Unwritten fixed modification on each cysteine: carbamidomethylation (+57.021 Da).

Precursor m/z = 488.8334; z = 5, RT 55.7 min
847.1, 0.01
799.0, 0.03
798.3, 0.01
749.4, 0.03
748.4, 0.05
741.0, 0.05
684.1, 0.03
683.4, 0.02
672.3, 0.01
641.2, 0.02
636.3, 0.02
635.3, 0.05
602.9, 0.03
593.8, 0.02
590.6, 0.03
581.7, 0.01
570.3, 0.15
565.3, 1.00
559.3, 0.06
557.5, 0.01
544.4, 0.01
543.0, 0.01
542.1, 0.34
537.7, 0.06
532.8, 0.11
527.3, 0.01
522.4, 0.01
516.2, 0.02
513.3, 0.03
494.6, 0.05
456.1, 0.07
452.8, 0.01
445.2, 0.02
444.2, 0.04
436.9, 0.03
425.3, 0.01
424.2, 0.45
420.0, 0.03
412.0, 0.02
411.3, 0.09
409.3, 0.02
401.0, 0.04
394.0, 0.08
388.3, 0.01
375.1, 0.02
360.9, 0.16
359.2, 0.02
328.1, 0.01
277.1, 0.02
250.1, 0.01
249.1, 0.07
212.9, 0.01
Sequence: YLDKDIPDDGESRDNKRFQE (confidence 99%)
Calculated monoisotopic mass: 2439.1302 Da
Explained intensity: 43%
Cleavages seen: 7 of 19
Measured neutral mass: 2439.131 Da
Peak identities: 565.3 -> y14+++; 532.8 -> y13+++; 411.3 -> y6++; 249.1 -> a2; 748.4 -> b6; 635.3 -> b5; 741.0 -> y12++; 749.4 -> b6 isotope; 683.4 -> y11++; 277.1 -> b2; 636.3 -> b5 isotope

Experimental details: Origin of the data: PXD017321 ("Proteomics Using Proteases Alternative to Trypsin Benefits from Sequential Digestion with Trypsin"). Sample: Schizosaccharomyces pombe OY26. Conditions of this sample: strain: oy26; material: whole cell lysate; extract: in-gel digest with GluC. The proteins underwent Glu-C digestion. Acquisition: CID on LTQ Orbitrap Elite. Fragments were measured at unit resolution, so match them within 0.5 m/z.